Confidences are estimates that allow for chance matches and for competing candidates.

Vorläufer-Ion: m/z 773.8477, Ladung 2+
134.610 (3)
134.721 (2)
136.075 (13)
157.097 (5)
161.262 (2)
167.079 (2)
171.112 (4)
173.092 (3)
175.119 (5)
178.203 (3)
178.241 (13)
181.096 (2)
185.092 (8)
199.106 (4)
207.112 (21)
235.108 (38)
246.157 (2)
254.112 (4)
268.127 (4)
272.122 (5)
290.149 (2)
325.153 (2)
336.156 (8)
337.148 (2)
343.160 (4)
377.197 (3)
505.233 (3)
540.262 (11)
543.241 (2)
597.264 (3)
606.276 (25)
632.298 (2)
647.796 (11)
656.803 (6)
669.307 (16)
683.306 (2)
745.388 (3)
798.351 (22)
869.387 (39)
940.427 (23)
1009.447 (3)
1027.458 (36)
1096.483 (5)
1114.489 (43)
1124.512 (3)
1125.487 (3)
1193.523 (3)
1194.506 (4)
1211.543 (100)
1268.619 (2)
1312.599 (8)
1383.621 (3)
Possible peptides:
* YATPSSAAEEYMAR (confidence 99%)
Modified residues: none; Theoretical neutral mass: 1545.6770 Da; Mass error: +2.5 ppm; Explained intensity: 87%; Bonds covered: 13 of 13; Protein: Uncharacterized protein (I4F81_000496, A0ACC3BIZ8); Location: 214-227; Residues the ladder does not order: none
Explained peaks:
y1: 175.119
y2: 246.157
y3: 377.197
y4: 540.262
y5: 669.307
y6: 798.351
y7: 869.387
y8: 940.427
y9: 1027.458
y10: 1114.489
y11: 1211.543
y11^2: 606.276
y12: 1312.599
y12^2: 656.803
y13: 1383.621
b2: 235.108
b3: 336.156
y9-H2O: 1009.447
y9-H2O^2: 505.233
y10-H2O: 1096.483
y11-H2O: 1193.523
y11-NH3: 1194.506
y11-H2O^2: 597.264
y12-H2O^2: 647.796
y13-H2O^2: 683.306
a2: 207.112
int PS-CO: 157.097
int AT: 173.092
int PS: 185.092
int PSSAAE: 543.241
imm Y: 136.075

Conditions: The specimen is from Pyropia haitanensis. Experimental condition: material: thalli; treatment: hydrated (control). Digest: trypsin. Acquired on Orbitrap Fusion Lumos with HCD.